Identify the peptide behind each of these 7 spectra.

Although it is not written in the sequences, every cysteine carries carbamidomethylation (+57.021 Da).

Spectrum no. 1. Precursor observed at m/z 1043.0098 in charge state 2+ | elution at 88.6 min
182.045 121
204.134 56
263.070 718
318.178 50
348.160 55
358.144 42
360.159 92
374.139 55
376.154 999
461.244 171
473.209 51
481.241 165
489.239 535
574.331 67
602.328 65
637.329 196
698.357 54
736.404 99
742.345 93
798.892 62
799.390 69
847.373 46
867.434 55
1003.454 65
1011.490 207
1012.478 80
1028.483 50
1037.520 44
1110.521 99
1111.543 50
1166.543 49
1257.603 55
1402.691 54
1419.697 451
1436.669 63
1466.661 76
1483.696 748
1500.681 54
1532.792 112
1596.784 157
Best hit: DM[Oxidation]IILPEM[Oxidation]VGSMVGVYNGK
ID confidence: 99%
Chemical formula: C90H149N21O29S3
Precursor mass error: +2.8 ppm
Matched intensity: 84%
Backbone bonds with an ion: 12 of 18
Neutral mass: 2084.005 Da
Fragment annotation:
- 204.13: y2
- 263.07: b2
- 318.18: y3
- 348.16: a3
- 358.14: b3-H2O
- 374.14: PEM[Oxidation] internal
- 376.15: b3
- 461.24: a4
- 473.21: PEM[Oxidation]V internal
- 481.24: y4
- 489.24: b4
- 574.33: a5
- 602.33: b5
- 637.33: y6
- 736.40: y7
- 742.35: y14++
- 798.89: y15++
- 799.39: y15++ M+1
- 867.43: y8
- 1011.49: y10
- 1257.60: y12
- 1419.70: y14-CH4SO
- 1466.66: y14-NH3
- 1483.70: y14
- 1596.78: y15

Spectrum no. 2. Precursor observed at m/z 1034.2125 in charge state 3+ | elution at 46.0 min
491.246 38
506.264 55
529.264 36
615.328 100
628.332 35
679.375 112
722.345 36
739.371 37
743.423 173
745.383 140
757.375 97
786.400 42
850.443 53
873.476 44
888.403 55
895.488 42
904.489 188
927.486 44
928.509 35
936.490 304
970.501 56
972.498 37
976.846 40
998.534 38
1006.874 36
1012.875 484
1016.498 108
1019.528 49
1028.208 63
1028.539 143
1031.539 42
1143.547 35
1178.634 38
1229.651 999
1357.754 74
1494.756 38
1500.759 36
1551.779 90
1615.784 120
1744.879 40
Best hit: ATPM[Oxidation]PSRPSTTPFIDKKPTSAKPSSTTPR
ID confidence: 90%
Chemical formula: C134H222N38O44S
Precursor mass error: +4.3 ppm
Matched intensity: 75%
Backbone bonds with an ion: 10 of 28
Neutral mass: 3099.616 Da
Fragment annotation:
- 615.33: y12++
- 679.38: y13++
- 743.42: y14++
- 745.38: y7
- 757.38: b7
- 873.48: y8
- 927.49: y9-NH3
- 936.49: b17++
- 976.85: y27+++
- 1012.88: precursor-CH4SO+++
- 1028.21: precursor-H2O+++
- 1028.54: precursor-NH3+++
- 1031.54: y10
- 1143.55: b11
- 1178.63: b22++
- 1229.65: y12
- 1357.75: y13
- 1500.76: b14
- 1551.78: b15-CH4SO
- 1615.78: b15

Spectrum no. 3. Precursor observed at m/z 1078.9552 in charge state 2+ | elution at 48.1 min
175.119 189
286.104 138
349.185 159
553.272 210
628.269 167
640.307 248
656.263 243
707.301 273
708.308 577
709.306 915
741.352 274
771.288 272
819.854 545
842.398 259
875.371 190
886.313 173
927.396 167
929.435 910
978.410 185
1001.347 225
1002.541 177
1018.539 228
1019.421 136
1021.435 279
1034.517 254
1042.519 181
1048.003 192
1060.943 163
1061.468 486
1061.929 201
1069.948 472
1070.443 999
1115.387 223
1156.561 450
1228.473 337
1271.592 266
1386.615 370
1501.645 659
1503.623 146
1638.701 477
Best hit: DSTSQHDDDNISTTSGFSSR
ID confidence: 99%
Chemical formula: C84H129N27O40
Precursor mass error: +3.2 ppm
Matched intensity: 70%
Backbone bonds with an ion: 15 of 19
Neutral mass: 2155.896 Da
Fragment annotation:
- 175.12: y1
- 286.10: b3-H2O
- 349.19: y3
- 553.27: y5
- 628.27: a6
- 640.31: y6
- 656.26: b6
- 741.35: y7
- 771.29: b7
- 819.85: y15++
- 842.40: y8
- 875.37: y16-NH3++
- 886.31: b8
- 927.40: y17++
- 929.44: y9
- 1001.35: b9
- 1021.44: y19++
- 1042.52: y10
- 1069.95: precursor-H2O++
- 1070.44: precursor-NH3++
- 1115.39: b10
- 1156.56: y11
- 1228.47: b11
- 1271.59: y12
- 1386.62: y13
- 1501.65: y14
- 1638.70: y15

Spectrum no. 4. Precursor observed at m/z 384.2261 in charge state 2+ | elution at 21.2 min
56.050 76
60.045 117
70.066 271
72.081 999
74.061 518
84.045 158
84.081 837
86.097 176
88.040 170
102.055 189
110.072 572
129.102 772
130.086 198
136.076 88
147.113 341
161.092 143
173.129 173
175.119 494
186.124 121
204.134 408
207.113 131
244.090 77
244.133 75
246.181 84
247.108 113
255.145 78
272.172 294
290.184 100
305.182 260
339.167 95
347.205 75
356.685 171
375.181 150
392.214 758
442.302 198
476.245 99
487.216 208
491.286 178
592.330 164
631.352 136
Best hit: TSHPVVK
ID confidence: 98%
Chemical formula: C34H58N10O10
Precursor mass error: +5.1 ppm
Matched intensity: 50%
Backbone bonds with an ion: 4 of 6
Neutral mass: 766.438 Da
Fragment annotation:
- 60.05: imm. S
- 70.07: imm. P
- 72.08: imm. V
- 74.06: a1
- 84.08: imm. K-NH3
- 110.07: imm. H
- 129.10: y1-H2O
- 130.09: y1-NH3
- 147.11: y1
- 161.09: a2
- 246.18: y2
- 290.18: y5++
- 442.30: y4

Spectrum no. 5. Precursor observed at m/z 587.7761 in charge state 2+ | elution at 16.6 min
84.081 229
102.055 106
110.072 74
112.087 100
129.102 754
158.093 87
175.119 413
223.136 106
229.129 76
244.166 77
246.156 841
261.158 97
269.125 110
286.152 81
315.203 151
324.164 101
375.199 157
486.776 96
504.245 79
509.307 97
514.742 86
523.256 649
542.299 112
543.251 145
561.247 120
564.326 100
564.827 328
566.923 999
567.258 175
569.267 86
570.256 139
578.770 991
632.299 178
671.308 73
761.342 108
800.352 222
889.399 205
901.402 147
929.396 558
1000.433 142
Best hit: ERQEQEEAR
ID confidence: 99%
Chemical formula: C45H75N17O20
Precursor mass error: +0.2 ppm
Matched intensity: 59%
Backbone bonds with an ion: 8 of 8
Neutral mass: 1173.538 Da
Fragment annotation:
- 102.06: a1
- 112.09: imm. R-NH3
- 158.09: y1-NH3
- 175.12: y1
- 229.13: y2-NH3
- 246.16: y2
- 269.13: b2-NH3
- 286.15: b2
- 375.20: y3
- 504.25: y4
- 514.74: y8-NH3++
- 523.26: y8++
- 543.25: b4
- 578.77: precursor-H2O++
- 632.30: y5
- 671.31: b5
- 761.34: y6
- 800.35: b6
- 889.40: y7
- 901.40: a7
- 929.40: b7
- 1000.43: b8

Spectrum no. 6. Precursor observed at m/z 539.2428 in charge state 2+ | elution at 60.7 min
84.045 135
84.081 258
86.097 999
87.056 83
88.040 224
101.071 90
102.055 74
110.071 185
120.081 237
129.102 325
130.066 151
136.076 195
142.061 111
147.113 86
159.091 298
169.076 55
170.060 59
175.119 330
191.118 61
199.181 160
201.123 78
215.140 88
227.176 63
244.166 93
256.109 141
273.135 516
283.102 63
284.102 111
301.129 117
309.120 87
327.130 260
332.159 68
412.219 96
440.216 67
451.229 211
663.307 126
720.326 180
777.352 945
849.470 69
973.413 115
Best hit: NWGGPDFER
ID confidence: 99%
Chemical formula: C48H64N14O15
Precursor mass error: +3.2 ppm
Matched intensity: 51%
Backbone bonds with an ion: 5 of 8
Neutral mass: 1076.471 Da
Fragment annotation:
- 84.05: imm. E-H2O
- 87.06: a1
- 88.04: imm. D
- 102.06: imm. E
- 120.08: imm. F
- 159.09: imm. W
- 175.12: y1
- 273.14: a2
- 284.10: b2-NH3
- 301.13: b2
- 327.13: GGPD internal
- 332.16: y5++
- 451.23: y3
- 663.31: y5
- 720.33: y6
- 777.35: y7

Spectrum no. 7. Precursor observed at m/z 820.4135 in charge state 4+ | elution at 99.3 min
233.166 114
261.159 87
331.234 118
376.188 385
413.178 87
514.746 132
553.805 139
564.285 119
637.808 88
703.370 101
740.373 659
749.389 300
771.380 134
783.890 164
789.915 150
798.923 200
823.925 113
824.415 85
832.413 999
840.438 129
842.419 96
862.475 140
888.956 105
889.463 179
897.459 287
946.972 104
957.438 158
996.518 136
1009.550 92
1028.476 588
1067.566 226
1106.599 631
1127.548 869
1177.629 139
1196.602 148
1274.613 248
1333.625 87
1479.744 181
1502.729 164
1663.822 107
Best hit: SGFGVSHVADAVFLDIPSPWEAVGHAWDALK
ID confidence: 99%
Chemical formula: C153H220N38O43
Precursor mass error: +1.6 ppm
Matched intensity: 76%
Backbone bonds with an ion: 17 of 30
Neutral mass: 3277.625 Da
Fragment annotation:
- 233.17: FL-CO internal
- 261.16: FL internal
- 331.23: y3
- 376.19: FLD internal
- 514.75: b11++
- 564.29: b12++
- 637.81: b13++
- 703.37: y6
- 740.37: y13++
- 771.38: b8
- 783.89: y14++
- 824.42: b9-H2O
- 832.41: y15++
- 840.44: y7
- 842.42: b9
- 888.96: y16++
- 889.46: y16++ M+1
- 897.46: y8
- 957.44: b10
- 996.52: y9
- 1028.48: b11
- 1067.57: y10
- 1127.55: b12
- 1196.60: y11
- 1274.61: b13
- 1479.74: y13
- 1502.73: b15
- 1663.82: y15

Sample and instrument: Organism(s): Homo sapiens. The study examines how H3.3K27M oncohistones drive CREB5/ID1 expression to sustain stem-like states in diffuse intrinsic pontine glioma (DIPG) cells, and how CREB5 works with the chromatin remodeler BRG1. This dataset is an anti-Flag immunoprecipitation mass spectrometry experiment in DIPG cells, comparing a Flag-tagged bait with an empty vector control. Experimental condition: material: cells; extract: anti-Flag immunoprecipitation. The proteins underwent trypsin digestion. Instrument: Q Exactive HF (fragmentation by HCD).